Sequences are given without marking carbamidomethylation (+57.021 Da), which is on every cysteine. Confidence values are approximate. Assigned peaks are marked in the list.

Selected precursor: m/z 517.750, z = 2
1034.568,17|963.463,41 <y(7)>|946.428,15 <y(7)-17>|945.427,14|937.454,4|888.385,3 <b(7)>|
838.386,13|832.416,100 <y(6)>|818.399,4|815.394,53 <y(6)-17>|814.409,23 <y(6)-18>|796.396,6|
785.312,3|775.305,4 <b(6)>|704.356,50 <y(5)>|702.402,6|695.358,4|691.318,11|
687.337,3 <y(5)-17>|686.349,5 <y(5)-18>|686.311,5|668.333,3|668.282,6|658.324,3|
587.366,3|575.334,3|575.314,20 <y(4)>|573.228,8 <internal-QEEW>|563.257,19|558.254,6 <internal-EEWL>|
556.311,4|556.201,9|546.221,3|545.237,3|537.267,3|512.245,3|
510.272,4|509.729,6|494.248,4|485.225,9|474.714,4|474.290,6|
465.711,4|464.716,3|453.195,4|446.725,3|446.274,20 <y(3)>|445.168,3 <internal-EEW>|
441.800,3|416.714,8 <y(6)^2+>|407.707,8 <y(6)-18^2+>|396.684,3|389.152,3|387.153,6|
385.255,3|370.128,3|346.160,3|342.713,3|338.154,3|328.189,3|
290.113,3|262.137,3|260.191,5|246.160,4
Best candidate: AMQEEWLK (confident)
Chemical formula: C46H71N11O14S
Explained intensity: 60%
Bonds covered: 7 of 7
Precursor neutral mass: 1033.485 Da

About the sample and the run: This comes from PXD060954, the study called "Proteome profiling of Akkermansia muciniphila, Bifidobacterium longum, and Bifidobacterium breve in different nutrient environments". The sample originates from Akkermansia muciniphila ATCC BAA-835. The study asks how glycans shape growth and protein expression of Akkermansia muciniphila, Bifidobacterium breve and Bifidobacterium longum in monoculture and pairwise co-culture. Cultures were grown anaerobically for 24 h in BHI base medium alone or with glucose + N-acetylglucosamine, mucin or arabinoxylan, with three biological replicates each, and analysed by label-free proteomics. Recorded for this sample: strain: ATCC BAA-835; treatment: monoculture; medium: BHI base medium; material: cell pellet; time: 24 h. The protease here was trypsin. Measurements were performed with timsTOF Pro as the instrument.